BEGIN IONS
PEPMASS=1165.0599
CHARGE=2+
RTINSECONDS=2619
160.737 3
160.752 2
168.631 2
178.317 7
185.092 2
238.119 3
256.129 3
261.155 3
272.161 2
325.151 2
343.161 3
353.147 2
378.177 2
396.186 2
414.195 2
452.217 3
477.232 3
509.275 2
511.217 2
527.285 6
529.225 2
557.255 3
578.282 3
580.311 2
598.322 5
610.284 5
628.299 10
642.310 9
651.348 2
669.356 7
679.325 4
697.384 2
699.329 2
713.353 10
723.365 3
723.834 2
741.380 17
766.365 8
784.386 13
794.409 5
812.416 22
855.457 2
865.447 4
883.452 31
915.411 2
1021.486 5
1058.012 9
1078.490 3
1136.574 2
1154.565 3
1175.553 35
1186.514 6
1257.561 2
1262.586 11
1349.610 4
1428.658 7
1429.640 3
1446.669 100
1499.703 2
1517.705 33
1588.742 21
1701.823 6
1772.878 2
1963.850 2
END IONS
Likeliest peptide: VDPSASALAAPSSPGPSASTTTDNK 99%
Mods: none; Molecular formula: C96H157N27O40; Measured neutral mass: 2328.105 Da
Assigned peaks: 185.092 [PS internal], 238.119 [PSA-H2O internal], 256.129 [PSA internal], 261.155 [y2], 272.161 [SAL internal], 343.161 [PSAS internal], 414.195 [PSASA internal], 452.217 [b5-H2O], 477.232 [y4], 527.285 [PSASAL internal], 557.255 [b6], 578.282 [y5], 610.284 [b7-H2O], 628.299 [b7], 679.325 [y6], 723.365 [b8-H2O], 723.834 [y15(2+)], 741.380 [b8], 766.365 [y7], 794.409 [b9-H2O], 812.416 [b9], 855.457 [a10], 865.447 [b10-H2O], 883.452 [b10], 1021.486 [y10], 1058.012 [y23(2+)], 1078.490 [y11], 1136.574 [b13-H2O], 1154.565 [b13], 1175.553 [y12], 1262.586 [y13], 1349.610 [y14], 1428.658 [y15-H2O], 1429.640 [y15-NH3], 1446.669 [y15], 1499.703 [y16-H2O], 1517.705 [y16], 1588.742 [y17], 1701.823 [y18], 1772.878 [y19]

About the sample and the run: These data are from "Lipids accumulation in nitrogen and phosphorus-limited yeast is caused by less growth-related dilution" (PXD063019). Species listed for the study: Yarrowia lipolytica and Rhodotorula toruloides. Sample details: strain: IFO0880; material: cells; method: label-free data-dependent acquisition, Orbitrap Fusion Lumos. Protease used: trypsin. The experiment used HCD for fragmentation.